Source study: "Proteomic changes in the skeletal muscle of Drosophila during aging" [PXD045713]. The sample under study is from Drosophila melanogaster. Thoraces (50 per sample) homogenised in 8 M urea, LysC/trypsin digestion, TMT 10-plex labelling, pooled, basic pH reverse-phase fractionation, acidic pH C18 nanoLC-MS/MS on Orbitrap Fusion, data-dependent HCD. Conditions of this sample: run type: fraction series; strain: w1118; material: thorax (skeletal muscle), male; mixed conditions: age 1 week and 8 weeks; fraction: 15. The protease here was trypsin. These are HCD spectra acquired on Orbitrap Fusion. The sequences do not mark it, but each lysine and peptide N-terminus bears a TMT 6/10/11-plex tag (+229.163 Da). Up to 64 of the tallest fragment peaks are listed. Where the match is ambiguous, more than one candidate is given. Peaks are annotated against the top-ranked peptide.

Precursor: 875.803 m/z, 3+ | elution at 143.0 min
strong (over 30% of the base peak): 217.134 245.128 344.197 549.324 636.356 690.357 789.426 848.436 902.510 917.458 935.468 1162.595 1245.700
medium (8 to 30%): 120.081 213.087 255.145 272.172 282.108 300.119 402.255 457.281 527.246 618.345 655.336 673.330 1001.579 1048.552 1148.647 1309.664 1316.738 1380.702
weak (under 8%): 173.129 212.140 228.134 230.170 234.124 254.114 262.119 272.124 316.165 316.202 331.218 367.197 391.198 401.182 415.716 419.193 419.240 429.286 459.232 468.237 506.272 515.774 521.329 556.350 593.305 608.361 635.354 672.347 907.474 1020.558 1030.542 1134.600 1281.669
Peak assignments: [(636.356, "b4"), (690.357, "y6"), (1245.700, "y11"), (935.468, "b7"), (848.436, "b6"), (245.128, "y4-NH3 2+"), (344.197, "internal-PFV"), (902.510, "y8"), (549.324, "b3"), (917.458, "b7-H2O"), (1162.595, "b9"), (789.426, "y7"), (120.081, "imm F"), (1001.579, "y9"), (457.281, "internal-PFVL"), (1048.552, "b8"), (255.145, "y2-NH3"), (402.255, "b2"), (282.108, "internal-SPD-H2O"), (618.345, "b4-H2O"), (213.087, "internal-PD"), (300.119, "internal-SPD"), (1309.664, "b10"), (673.330, "y6-NH3"), (1380.702, "b11"), (1148.647, "y10"), (272.172, "y2"), (1316.738, "y12"), (527.246, "internal-PDSLN"), (608.361, "a4"), (331.218, "b1"), (1020.558, "a8"), (230.170, "cleaved tag"), (521.329, "a3"), (262.119, "internal-NF"), (228.134, "internal-LN"), (556.350, "internal-PFVLV"), (272.124, "internal-PSS"), (1281.669, "a10"), (419.193, "internal-PSSF"), (234.124, "internal-NF-CO"), (1030.542, "b8-H2O"), (907.474, "a7"), (254.114, "internal-PSS-H2O"), (1134.600, "a9"), (672.347, "y6-H2O"), (419.240, "y3"), (506.272, "y4"), (593.305, "y5"), (316.165, "internal-FAP")]
Possible identities:
1. TAFSPDSLNFAPFVLVPSSFPR (prob. 99%)
Mods: only the fixed ones; Formula: C122[13C]4H186N27[15N]O33; Calculated mass: 2624.3842 Da; Backbone bonds with an ion: 19 of 21; Neutral mass: 2624.387 Da; Stretches of unproven order: P5-D6, P21-R22